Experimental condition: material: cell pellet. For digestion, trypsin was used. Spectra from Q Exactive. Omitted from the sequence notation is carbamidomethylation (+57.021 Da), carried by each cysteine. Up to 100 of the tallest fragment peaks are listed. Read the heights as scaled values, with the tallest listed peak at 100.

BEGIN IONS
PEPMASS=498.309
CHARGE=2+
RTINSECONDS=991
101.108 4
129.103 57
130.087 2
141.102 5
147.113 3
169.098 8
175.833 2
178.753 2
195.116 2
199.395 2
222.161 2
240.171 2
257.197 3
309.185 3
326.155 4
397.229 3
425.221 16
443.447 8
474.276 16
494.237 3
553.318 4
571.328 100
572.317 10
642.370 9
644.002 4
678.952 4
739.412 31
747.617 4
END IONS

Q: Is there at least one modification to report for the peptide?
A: None to report.

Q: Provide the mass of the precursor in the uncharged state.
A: 994.603 Da. Working: subtract the proton mass 1.00728 from the m/z, then multiply by 2.

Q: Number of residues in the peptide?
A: It has 9 residues.

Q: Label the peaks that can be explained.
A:
  147.11 y1 +K
  474.28 y4 +PMV
  571.33 y5 +P
  642.37 y6 +A
  739.41 y7 +P
  257.20 b2 +KK
  129.10 y1-H2O
  130.09 y1-NH3
  240.17 b2-NH3
  101.11 a1
  141.10 internal PA-CO
  169.10 internal PA
  326.16 internal PPM
  425.22 internal PPMV

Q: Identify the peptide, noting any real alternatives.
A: KKPAPPMVK
Match confidence: very high

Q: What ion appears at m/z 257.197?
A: Peak at m/z 257.197, assigned b2: the first 2 residues (KK), charge 1+.

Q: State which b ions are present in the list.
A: b2.

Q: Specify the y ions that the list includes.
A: y1, y4, y5, y6 and y7.